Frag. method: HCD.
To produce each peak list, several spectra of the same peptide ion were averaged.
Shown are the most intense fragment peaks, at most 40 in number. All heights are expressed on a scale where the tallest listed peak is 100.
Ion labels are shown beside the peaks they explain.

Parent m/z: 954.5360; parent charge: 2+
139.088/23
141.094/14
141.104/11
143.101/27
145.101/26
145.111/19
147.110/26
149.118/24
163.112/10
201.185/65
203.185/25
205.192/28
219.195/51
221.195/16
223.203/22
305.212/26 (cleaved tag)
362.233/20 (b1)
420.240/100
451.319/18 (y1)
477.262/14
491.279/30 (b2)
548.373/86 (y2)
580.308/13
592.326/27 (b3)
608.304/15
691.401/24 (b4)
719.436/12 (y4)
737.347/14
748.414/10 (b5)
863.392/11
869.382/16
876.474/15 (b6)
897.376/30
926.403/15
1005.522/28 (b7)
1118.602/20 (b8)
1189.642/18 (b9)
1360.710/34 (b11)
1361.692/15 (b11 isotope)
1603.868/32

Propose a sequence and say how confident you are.
(+304.21)-GETVGQELAGNPK(+304.21) (confidence 99%)

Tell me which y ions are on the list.
y1, y2 and y4.